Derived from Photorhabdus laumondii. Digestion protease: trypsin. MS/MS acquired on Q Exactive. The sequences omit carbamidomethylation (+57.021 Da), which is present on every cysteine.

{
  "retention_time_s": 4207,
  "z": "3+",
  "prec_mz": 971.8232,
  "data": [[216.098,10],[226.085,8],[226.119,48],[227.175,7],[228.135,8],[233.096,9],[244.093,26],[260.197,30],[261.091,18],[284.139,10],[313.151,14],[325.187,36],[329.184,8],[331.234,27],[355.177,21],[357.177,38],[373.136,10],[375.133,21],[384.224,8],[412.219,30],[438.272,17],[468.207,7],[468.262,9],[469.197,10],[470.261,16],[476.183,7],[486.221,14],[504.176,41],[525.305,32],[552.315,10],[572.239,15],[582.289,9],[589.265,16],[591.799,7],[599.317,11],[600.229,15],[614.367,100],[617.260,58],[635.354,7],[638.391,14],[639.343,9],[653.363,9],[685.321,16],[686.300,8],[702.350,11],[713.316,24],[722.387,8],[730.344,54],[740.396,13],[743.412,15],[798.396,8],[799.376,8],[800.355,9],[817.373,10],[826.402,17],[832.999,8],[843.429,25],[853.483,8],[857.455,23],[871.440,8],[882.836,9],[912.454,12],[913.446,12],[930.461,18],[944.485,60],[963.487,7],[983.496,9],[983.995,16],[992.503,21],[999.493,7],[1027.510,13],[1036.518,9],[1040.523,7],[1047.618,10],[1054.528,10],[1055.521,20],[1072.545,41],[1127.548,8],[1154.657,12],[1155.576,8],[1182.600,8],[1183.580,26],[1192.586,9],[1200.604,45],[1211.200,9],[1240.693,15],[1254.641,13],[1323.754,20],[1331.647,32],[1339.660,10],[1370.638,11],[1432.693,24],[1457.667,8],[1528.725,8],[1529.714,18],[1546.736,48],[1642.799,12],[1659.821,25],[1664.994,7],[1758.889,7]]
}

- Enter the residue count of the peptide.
  The peptide has 25 residues.

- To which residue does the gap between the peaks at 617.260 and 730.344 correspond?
  Gap 113.084: leucine or isoleucine (L/I), residue mass 113.084.

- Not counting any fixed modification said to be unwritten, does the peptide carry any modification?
  The answer is no.

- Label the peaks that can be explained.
  260.197 (y2) | 331.234 (y3) | 614.367 (y5) | 743.412 (y6) | 857.455 (y7) | 944.485 (y8) | 1072.545 (y9) | 1200.604 (y10) | 1331.647 (y11) | 1432.693 (y12) | 1546.736 (y13) | 1659.821 (y14) | 1758.889 (y15) | 992.503 (y17^2+) | 261.091 (b2) | 375.133 (b3) | 504.176 (b4) | 617.260 (b5) | 730.344 (b6) | 843.429 (b7) | 930.461 (b8) | 1027.510 (b9) | 1155.576 (b10) | 1254.641 (b11) | 1054.528 (y9-H2O) | 1055.521 (y9-NH3) | 1182.600 (y10-H2O) | 1183.580 (y10-NH3) | 591.799 (y10-H2O^2+) | 1528.725 (y13-H2O) | 1529.714 (y13-NH3) | 1642.799 (y14-NH3) | 871.440 (y15-NH3^2+) | 983.496 (y17-H2O^2+) | 983.995 (y17-NH3^2+) | 600.229 (b5-NH3) | 713.316 (b6-NH3) | 826.402 (b7-NH3) | 912.454 (b8-H2O) | 233.096 (a2) | 476.183 (a4) | 589.265 (a5) | 702.350 (a6) | 216.098 (internal NT) | 226.085 (internal EN-H2O) | 226.119 (internal PQ) | 227.175 (internal LI) | 228.135 (internal QV) | 244.093 (internal EN) | 284.139 (internal PW) | 313.151 (internal SPQ) | 325.187 (internal PQV) | 329.184 (internal INT) | 355.177 (internal PWA) | 357.177 (internal NEL) | 373.136 (internal ENE) | 412.219 (internal SPQV) | 438.272 (internal PQVI) | 468.262 (internal PWAI) | 470.261 (internal NELI) | 486.221 (internal ENEL) | 552.315 (internal PQVIN) | 653.363 (internal PQVINT) | 913.446 (b8-H2O 13C)

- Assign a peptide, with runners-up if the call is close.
  1. MENELIISPQVINTMQQSNEPWAIK 0.99

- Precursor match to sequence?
  The deviation from the calculated m/z of 971.8210 is +2.2 ppm.

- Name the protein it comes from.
  PAS domain-containing protein (GPY51_04675, A0A6L9JGI8), residues 1 to 25.

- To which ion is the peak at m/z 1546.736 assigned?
  Identity of m/z 1546.736: y13 - the last 13 residues (NTMQQSNEPWAIK), charge 1+.